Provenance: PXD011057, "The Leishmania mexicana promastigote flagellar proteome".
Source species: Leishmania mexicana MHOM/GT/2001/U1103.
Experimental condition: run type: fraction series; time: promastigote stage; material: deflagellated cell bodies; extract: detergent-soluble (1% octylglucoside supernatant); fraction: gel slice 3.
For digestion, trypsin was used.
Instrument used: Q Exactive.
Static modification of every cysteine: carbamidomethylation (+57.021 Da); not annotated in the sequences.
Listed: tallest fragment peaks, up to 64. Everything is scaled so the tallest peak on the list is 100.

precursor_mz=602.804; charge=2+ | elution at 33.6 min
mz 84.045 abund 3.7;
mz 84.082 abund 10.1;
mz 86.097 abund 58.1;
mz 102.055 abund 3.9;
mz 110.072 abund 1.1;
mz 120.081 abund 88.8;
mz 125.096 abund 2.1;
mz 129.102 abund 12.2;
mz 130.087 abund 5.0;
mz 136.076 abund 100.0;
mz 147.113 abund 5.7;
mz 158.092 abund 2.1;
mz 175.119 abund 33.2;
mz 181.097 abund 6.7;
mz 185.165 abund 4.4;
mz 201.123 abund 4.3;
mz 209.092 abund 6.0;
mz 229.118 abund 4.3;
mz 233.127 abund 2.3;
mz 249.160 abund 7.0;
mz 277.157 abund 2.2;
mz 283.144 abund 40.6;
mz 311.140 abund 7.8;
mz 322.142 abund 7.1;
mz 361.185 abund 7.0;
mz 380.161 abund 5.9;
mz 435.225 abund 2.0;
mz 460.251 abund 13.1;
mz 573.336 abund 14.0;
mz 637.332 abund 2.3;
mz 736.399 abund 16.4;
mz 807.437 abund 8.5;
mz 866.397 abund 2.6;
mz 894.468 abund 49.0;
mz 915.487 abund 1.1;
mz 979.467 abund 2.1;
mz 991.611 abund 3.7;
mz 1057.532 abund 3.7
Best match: FYSAYLVADR (confidence 99%)
Modifications: none
Molecular formula: C57H81N13O16
Explained intensity: 85%
Species: Leishmania mexicana
Measured neutral mass: 1203.593 Da
Termini: one end was not made by the enzyme
Residues the ladder does not order: A8-D9
Labelled peaks:
mz 84.045 abund 3.7 = ?;
mz 84.082 abund 10.1 = ?;
mz 86.097 abund 58.1 = immonium L/I;
mz 102.055 abund 3.9 = ?;
mz 110.072 abund 1.1 = ?;
mz 120.081 abund 88.8 = immonium F;
mz 125.096 abund 2.1 = ?;
mz 129.102 abund 12.2 = ?;
mz 130.087 abund 5.0 = ?;
mz 136.076 abund 100.0 = immonium Y;
mz 147.113 abund 5.7 = ?;
mz 158.092 abund 2.1 = y1-NH3;
mz 175.119 abund 33.2 = y1;
mz 181.097 abund 6.7 = ?;
mz 185.165 abund 4.4 = ?;
mz 201.123 abund 4.3 = ?;
mz 209.092 abund 6.0 = ?;
mz 229.118 abund 4.3 = ?;
mz 233.127 abund 2.3 = ?;
mz 249.160 abund 7.0 = int YL-CO;
mz 277.157 abund 2.2 = int YL;
mz 283.144 abund 40.6 = a2;
mz 311.140 abund 7.8 = b2;
mz 322.142 abund 7.1 = int YSA;
mz 361.185 abund 7.0 = y3;
mz 380.161 abund 5.9 = b3-H2O;
mz 435.225 abund 2.0 = int SAYL;
mz 460.251 abund 13.1 = y4;
mz 573.336 abund 14.0 = y5;
mz 637.332 abund 2.3 = ?;
mz 736.399 abund 16.4 = y6;
mz 807.437 abund 8.5 = y7;
mz 866.397 abund 2.6 = ?;
mz 894.468 abund 49.0 = y8;
mz 915.487 abund 1.1 = ?;
mz 979.467 abund 2.1 = ?;
mz 991.611 abund 3.7 = ?;
mz 1057.532 abund 3.7 = y9